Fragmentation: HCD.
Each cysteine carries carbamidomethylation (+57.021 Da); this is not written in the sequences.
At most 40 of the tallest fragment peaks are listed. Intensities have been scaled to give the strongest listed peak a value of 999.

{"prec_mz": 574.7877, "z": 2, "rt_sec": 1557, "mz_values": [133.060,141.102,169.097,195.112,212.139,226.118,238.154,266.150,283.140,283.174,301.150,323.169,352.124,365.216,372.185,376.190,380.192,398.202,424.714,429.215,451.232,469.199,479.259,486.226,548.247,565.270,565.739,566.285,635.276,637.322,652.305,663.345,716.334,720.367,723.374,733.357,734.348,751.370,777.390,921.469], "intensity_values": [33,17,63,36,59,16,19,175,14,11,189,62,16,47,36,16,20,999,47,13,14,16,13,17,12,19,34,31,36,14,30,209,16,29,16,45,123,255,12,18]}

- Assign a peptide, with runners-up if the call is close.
  #1 VSNAGGPPAPPAGG (prob. 99%)

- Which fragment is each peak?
  398.202 = y5; 751.370 = b9; 663.345 = y8; 301.150 = b3; 266.150 = PPA internal; 734.348 = b9-NH3; 169.097 = b2-H2O; 323.169 = GPPA internal; 733.357 = b9-H2O; 372.185 = b4; 195.112 = PP internal; 133.060 = y2; 566.285 = y7; 720.367 = y9; 565.270 = b7-H2O; 486.226 = b6; 723.374 = a9; 469.199 = b6-NH3; 226.118 = PAG internal; 283.140 = b3-H2O; 777.390 = y10

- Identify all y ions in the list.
  y2, y5, y7, y8, y9 and y10.